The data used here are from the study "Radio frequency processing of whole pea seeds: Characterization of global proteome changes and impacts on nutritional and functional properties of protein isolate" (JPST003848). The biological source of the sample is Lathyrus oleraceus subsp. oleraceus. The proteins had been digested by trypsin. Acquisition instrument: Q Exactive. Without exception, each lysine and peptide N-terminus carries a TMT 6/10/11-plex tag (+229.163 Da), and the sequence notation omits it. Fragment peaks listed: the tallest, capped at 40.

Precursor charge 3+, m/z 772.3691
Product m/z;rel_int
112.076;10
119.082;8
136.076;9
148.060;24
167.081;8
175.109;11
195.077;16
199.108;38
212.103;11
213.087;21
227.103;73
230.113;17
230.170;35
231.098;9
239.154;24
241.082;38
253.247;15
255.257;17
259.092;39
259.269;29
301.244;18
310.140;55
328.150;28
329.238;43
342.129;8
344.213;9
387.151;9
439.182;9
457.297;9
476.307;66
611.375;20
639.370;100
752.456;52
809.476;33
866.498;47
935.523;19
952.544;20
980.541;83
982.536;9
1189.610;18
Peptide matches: {"VFYLGGNPETEFPETQEE": 0.90}
Mods: only the fixed ones
Monoisotopic mass: 2314.0844 Da
Intensity explained: 79%
Backbone bonds with an ion: 8 of 17
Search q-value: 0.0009
Precursor neutral mass: 2314.085 Da
Peptide ends: one end was not made by the enzyme
Residues the ladder does not order: P8-E17
Labelled peaks:
m/z 148.060: y1
m/z 329.238: b1
m/z 476.307: b2
m/z 639.370: b3
m/z 752.456: b4
m/z 809.476: b5
m/z 866.498: b6
m/z 980.541: b7
m/z 259.092: y2-H2O
m/z 387.151: y3-H2O
m/z 1189.610: b9-NH3
m/z 301.244: a1
m/z 611.375: a3
m/z 952.544: a7
m/z 199.108: internal PE-CO
m/z 212.103: internal NP
m/z 213.087: internal ET-H2O
m/z 227.103: internal PE
m/z 230.113: internal TQ
m/z 231.098: internal ET
m/z 310.140: internal PET-H2O
m/z 328.150: internal PET
m/z 136.076: immonium Y
m/z 230.170: cleaved tag